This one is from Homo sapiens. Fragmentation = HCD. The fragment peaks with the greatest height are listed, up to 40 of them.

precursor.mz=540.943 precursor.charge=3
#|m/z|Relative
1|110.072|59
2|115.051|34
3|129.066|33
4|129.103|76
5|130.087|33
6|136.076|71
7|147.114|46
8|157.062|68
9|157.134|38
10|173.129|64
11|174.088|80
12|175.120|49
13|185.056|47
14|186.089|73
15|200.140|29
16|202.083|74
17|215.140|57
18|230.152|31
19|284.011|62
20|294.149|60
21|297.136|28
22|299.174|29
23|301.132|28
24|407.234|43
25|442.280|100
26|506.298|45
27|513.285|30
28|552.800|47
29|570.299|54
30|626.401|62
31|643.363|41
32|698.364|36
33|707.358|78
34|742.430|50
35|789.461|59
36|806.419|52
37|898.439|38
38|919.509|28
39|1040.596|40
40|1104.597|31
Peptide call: NSDTVGQIVHYIM[Oxidation]K, very strong
Mods: oxidation on M13
Theoretical neutral mass: 1619.7977 Da
Backbone bonds with an ion: 8 of 13
From protein: RELT-like protein 1 (RELL1, Q8IUW5)
Residues: 113-126
Order not shown by the fragments: N1-S2, D3-V5, G6-Q7, I8-V9
What each peak is: a2 174.088; y5 707.358; y1-H2O 129.103; b2 202.083; internal GQ 186.089; Imm-Y 136.076; y2 294.149; Imm-H 110.072; y4 570.299; y6-CH4SO 742.430; b2-NH3 185.056; y9++ 552.800; y1 147.114; y4-CH4SO 506.298; y3 407.234; y5-CH4SO 643.363; y9-CH4SO 1040.596; y1-NH3 130.087; y9 1104.597; y2-CH4SO 230.152; internal IVHY 513.285; internal GQI 299.174; y7 919.509; internal HY 301.132